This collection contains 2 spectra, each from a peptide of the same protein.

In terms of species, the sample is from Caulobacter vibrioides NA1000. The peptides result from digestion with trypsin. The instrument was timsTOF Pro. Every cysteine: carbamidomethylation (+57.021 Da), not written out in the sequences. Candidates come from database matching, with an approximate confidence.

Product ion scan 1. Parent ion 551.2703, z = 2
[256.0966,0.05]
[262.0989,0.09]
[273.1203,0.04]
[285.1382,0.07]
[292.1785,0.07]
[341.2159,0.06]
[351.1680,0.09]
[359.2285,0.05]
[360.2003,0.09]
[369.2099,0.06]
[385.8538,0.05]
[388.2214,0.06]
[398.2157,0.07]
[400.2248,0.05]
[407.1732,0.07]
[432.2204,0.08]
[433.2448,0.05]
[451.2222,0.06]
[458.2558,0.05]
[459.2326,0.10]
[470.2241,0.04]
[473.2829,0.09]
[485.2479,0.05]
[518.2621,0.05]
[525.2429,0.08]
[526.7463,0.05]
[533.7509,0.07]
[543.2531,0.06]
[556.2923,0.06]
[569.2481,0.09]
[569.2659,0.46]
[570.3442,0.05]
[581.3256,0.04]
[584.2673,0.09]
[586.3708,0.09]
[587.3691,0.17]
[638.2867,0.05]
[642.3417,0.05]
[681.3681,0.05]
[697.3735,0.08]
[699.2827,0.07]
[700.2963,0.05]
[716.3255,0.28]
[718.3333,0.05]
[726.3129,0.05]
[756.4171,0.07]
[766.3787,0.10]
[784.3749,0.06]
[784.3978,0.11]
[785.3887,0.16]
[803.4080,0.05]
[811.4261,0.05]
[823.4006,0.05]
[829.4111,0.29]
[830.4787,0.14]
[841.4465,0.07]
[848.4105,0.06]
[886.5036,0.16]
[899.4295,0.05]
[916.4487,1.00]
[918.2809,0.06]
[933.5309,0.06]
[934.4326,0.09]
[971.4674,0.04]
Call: GQSLFHIGEN
Certainty: very strong, 99%
Labelled peaks: 916.4487 y8, 569.2659 y5, 829.4111 y7, 716.3255 y6, 766.3787 b7-NH3, 262.0989 y2, 398.2157 internal LFH, 285.1382 y5^2, 899.4295 y8-NH3, 485.2479 b9^2, 256.0966 b3-NH3, 823.4006 b8-NH3, 273.1203 b3

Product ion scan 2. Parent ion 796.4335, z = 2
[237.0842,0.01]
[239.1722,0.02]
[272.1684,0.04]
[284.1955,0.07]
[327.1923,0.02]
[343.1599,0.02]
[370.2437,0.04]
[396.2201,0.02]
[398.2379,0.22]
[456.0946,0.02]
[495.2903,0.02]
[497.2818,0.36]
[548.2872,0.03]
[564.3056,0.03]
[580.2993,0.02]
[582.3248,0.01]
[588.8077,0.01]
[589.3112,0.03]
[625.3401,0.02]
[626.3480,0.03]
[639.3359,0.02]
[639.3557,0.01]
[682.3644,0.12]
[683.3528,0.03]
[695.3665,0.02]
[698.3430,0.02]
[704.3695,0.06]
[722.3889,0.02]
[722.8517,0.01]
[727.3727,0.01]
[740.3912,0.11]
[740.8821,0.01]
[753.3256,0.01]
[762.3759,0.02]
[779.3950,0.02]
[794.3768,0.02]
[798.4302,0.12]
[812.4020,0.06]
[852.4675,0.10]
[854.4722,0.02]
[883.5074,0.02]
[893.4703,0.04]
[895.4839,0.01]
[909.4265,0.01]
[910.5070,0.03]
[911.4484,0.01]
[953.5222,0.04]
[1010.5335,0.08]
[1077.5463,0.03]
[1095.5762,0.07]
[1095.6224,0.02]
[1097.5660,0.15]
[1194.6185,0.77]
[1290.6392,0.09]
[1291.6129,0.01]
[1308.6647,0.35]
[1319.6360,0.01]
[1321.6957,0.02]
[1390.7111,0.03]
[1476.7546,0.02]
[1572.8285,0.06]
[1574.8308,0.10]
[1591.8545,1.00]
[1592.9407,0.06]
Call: LAVNPSGTGLGQPGAPR
Certainty: very strong, 99%
Labelled peaks: 1591.8545 precursor, 1194.6185 y13, 497.2818 y5, 1308.6647 y14, 398.2379 b4, 1097.5660 y12, 682.3644 y7, 740.3912 b8, 852.4675 y9, 1290.6392 y14-H2O, 1010.5335 y11, 1095.5762 b12, 284.1955 b3, 704.3695 y15^2, 370.2437 a4, 953.5222 y10, 272.1684 y2, 893.4703 b10-NH3, 1390.7111 y15-NH3, 564.3056 b6-H2O, 910.5070 b10, 779.3950 b9-H2O, 625.3401 y6, 396.2201 internal LGQP, 495.2903 b5, 722.3889 b8-H2O, 695.3665 y15-H2O^2, 343.1599 internal PSGT, 582.3248 b6, 588.8077 y13-H2O^2

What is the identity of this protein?
TonB-dependent receptor (CCNA_00210, A0A0H3C4Q2).

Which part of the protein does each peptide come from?
GQSLFHIGEN (312-321), LAVNPSGTGLGQPGAPR (777-793).

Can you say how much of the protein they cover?
Coverage 3% (27/803 residues).